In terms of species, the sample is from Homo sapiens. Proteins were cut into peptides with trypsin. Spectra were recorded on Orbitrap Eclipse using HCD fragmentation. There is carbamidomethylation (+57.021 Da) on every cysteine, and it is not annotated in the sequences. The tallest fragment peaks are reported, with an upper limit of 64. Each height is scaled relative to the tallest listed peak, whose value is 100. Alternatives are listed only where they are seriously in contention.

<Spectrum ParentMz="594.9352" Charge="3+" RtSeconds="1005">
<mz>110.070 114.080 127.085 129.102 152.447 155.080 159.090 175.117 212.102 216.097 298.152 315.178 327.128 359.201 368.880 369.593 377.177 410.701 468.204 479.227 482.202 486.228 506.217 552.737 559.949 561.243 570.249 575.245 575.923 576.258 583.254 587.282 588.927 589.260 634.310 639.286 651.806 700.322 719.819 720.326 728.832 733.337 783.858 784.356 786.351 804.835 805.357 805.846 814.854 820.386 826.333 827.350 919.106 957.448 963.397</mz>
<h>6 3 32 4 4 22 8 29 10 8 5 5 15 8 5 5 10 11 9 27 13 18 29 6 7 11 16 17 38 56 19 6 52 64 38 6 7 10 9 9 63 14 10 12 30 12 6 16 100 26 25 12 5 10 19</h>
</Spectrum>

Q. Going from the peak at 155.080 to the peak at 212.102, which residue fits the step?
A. A difference of 57.022 is observed; it matches glycine (G), residue mass 57.021.

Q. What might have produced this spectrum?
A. GPGDGGNRDHWKESDR
Reliability: 0.99

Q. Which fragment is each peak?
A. 110.070 imm. H; 127.085 a2; 155.080 b2; 159.090 imm. W; 175.117 y1; 212.102 b3; 315.178 int(WK); 327.128 b4; 377.177 y3; 410.701 y6(2+); 479.227 y7(2+); 482.202 b10(2+); 506.217 y4; 575.245 b11(2+); 575.923 y15(3+); 576.258 y15(3+)+i; 588.927 p-H2O(3+); 589.260 p-NH3(3+); 634.310 y5; 639.286 b12(2+); 700.322 y11(2+); 719.819 y12-H2O(2+); 720.326 y12-NH3(2+); 728.832 y12(2+); 786.351 y13(2+); 804.835 b15(2+); 805.846 y14-H2O(2+); 814.854 y14(2+); 820.386 y6; 826.333 b9; 957.448 y7; 963.397 b10